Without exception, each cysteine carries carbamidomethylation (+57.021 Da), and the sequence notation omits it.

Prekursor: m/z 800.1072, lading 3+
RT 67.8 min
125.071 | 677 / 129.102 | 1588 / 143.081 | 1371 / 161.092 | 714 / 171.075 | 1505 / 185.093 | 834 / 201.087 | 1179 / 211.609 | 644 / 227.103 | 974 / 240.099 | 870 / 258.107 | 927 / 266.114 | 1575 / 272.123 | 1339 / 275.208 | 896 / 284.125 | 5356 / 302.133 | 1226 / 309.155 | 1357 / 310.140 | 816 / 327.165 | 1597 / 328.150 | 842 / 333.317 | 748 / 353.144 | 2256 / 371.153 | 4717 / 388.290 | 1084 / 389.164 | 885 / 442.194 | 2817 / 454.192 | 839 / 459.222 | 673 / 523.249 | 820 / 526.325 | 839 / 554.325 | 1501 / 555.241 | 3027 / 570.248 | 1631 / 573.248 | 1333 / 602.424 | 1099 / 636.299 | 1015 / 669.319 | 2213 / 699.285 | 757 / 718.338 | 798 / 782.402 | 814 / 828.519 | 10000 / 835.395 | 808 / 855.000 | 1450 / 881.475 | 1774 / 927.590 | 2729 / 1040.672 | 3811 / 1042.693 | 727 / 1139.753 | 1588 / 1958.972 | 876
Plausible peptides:
- (+42.01)-ASTSTTVPTQDQVLVPETLLKK (confidence 99%)
Modifications: acetylation on the N-terminus | Formula: C105H180N26O37 | Matched intensity: 60% | Bonds covered: 10 of 21 | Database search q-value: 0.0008 | Taxon: Aspergillus fumigatus | Precursor neutral mass: 2397.300 Da
What each peak is:
125.071 | 677 "unknown" / 129.102 | 1588 "y1-H2O" / 143.081 | 1371 "unknown" / 161.092 | 714 "unknown" / 171.075 | 1505 "unknown" / 185.093 | 834 "unknown" / 201.087 | 1179 "b2" / 211.609 | 644 "unknown" / 227.103 | 974 "int. PE" / 240.099 | 870 "unknown" / 258.107 | 927 "unknown" / 266.114 | 1575 "unknown" / 272.123 | 1339 "unknown" / 275.208 | 896 "y2" / 284.125 | 5356 "b3-H2O" / 302.133 | 1226 "b3" / 309.155 | 1357 "int. PTQ-H2O" / 310.140 | 816 "int. PET-H2O" / 327.165 | 1597 "int. PTQ" / 328.150 | 842 "int. PET" / 333.317 | 748 "unknown" / 353.144 | 2256 "unknown" / 371.153 | 4717 "b4-H2O" / 388.290 | 1084 "y3" / 389.164 | 885 "b4" / 442.194 | 2817 "int. PTQD" / 454.192 | 839 "unknown" / 459.222 | 673 "unknown" / 523.249 | 820 "unknown" / 526.325 | 839 "unknown" / 554.325 | 1501 "unknown" / 555.241 | 3027 "unknown" / 570.248 | 1631 "unknown" / 573.248 | 1333 "b6-H2O" / 602.424 | 1099 "y5" / 636.299 | 1015 "unknown" / 669.319 | 2213 "int. PTQDQV" / 699.285 | 757 "unknown" / 718.338 | 798 "unknown" / 782.402 | 814 "unknown" / 828.519 | 10000 "y7" / 835.395 | 808 "unknown" / 855.000 | 1450 "y15++" / 881.475 | 1774 "unknown" / 927.590 | 2729 "y8" / 1040.672 | 3811 "y9" / 1042.693 | 727 "unknown" / 1139.753 | 1588 "unknown" / 1958.972 | 876 "unknown"

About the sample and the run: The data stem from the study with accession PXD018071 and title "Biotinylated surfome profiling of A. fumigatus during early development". Source organism: Aspergillus fumigatus CEA10. Sample conditions: strain: CEA10; extract: SDS buffer extract. Peptides were produced with trypsin as the protease. Instrument of acquisition: Q Exactive HF.